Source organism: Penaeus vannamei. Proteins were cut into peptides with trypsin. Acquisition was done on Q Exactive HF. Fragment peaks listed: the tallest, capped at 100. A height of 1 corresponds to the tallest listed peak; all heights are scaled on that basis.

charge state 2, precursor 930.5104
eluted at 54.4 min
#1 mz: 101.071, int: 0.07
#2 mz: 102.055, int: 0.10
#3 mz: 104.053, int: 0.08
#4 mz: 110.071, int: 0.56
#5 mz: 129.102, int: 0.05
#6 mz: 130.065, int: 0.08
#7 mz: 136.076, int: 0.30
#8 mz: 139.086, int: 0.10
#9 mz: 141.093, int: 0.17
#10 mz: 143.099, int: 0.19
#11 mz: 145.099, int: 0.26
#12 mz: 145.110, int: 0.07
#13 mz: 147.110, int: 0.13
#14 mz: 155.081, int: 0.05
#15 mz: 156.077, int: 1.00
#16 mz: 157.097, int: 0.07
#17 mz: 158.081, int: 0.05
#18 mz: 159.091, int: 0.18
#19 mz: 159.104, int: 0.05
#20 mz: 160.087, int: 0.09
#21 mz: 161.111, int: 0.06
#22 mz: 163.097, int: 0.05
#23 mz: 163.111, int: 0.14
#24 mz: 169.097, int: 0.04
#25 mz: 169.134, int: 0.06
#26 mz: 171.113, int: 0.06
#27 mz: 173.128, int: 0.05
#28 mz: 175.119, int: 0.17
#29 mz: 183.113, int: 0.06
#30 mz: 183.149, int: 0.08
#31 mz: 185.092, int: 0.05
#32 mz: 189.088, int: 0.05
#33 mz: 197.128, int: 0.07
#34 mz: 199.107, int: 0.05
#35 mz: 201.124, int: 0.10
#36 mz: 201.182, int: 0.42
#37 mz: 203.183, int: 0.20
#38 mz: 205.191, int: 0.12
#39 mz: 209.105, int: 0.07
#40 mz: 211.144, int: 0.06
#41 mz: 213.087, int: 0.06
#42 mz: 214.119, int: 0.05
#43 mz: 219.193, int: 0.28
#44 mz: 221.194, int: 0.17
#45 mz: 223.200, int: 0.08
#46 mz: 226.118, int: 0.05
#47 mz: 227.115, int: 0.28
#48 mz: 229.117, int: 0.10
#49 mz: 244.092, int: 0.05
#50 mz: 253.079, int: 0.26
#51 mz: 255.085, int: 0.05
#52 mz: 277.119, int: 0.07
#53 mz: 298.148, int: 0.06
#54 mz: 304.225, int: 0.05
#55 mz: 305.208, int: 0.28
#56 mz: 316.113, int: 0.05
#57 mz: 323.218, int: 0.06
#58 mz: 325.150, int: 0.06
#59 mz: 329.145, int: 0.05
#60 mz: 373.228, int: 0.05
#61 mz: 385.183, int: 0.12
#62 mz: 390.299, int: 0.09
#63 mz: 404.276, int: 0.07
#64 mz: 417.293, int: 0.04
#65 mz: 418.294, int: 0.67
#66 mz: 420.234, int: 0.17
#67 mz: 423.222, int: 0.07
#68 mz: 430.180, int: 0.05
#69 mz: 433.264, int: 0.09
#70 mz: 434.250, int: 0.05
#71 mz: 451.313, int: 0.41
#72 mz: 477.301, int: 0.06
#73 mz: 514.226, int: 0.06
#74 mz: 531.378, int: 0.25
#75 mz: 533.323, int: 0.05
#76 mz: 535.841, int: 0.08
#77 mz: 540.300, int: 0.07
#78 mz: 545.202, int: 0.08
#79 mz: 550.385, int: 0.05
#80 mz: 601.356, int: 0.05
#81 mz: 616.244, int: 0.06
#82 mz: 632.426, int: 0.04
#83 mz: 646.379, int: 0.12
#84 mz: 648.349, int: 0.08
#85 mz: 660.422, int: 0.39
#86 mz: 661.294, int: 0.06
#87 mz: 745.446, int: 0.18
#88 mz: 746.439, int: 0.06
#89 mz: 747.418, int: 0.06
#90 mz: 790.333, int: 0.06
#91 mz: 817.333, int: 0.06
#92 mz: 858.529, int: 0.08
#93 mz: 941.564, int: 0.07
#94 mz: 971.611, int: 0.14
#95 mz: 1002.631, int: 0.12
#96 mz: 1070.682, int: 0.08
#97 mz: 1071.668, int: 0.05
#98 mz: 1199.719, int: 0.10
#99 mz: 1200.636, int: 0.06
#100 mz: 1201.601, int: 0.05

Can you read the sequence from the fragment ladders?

The precursor appears at m/z 930.5104 with charge 2+; its neutral mass is 1859.006 Da.

Reading from the C-terminal end, the y series starts at water plus a proton (19.018):
y1 156.077: +137.059 = H
y2 227.115: +71.038 = A
y3 298.148: +71.033 = A
y4 385.183: +87.035 = S
y5 514.226: +129.043 = E
y6 661.294: +147.068 = F
y7 790.333: +129.039 = E
Delta mass, final y ion to intact peptide (MH+): 1069.68 = a gap, left open

Take a proton (1.007) as the start and read the b series from the N-terminus:
b1 418.294: +417.287 = L/I with the terminal +304.21
b2 531.378: +113.084 = L/I
b3 660.422: +129.044 = E
b5 858.529: +198.107 = perhaps P + T (order unknown)
b6 971.611: +113.082 = L/I
b7 1070.682: +99.071 = V
b8 1199.719: +129.037 = E

Together the steps give [+304.2054]-LLE<gap 198.107>LVEFESAAH, with each open stretch written as its mass. Read L as L or I.

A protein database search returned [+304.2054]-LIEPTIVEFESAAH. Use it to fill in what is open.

PT weighs 198.100, for the gap of 198.107.
The peptide's calculated mass is 1858.998 Da.

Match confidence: very strong
Annotation: y1 +H = 156.08, y2 +A = 227.12, y3 +A = 298.15, y4 +S = 385.18, y5 +E = 514.23, y6 +F = 661.29, y7 +E = 790.33, b1 +[+304.2054]-L = 418.29, b2 +I = 531.38, b3 +E = 660.42, b5 +PT = 858.53, b6 +I = 971.61, b7 +V = 1070.68, b8 +E = 1199.72, y2-H2O = 209.11, a1 = 390.30, a3 = 632.43, int(PTIVE) = 540.30, immonium E = 102.06, immonium H = 110.07